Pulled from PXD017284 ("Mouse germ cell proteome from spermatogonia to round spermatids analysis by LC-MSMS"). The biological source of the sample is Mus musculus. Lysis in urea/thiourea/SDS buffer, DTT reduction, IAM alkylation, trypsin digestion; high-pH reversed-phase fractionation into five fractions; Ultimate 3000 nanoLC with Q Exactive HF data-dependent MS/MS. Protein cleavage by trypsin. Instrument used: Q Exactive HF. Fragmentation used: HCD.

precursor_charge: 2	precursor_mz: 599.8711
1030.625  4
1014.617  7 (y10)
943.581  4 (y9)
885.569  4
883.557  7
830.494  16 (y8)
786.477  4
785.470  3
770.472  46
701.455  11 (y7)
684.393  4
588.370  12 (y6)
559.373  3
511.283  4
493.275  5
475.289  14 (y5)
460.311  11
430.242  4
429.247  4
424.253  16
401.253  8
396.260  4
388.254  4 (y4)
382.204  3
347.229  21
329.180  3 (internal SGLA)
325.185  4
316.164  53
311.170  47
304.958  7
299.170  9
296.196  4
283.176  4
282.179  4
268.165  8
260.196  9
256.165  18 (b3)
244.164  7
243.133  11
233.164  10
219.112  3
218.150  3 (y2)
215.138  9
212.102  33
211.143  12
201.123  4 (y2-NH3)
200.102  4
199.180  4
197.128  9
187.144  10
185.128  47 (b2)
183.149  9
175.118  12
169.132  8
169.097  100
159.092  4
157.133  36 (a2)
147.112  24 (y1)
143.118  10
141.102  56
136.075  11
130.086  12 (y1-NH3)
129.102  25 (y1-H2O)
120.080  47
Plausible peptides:
1) LAALELLSGLAK (prob. 0.99)
Modified residues: none | Error: -4.7 ppm | Matched intensity: 26% | Backbone bonds with an ion: 9 of 11 | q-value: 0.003 | Termini: one end was not made by the enzyme | Stretches of unproven order: L1-A2, G9-L10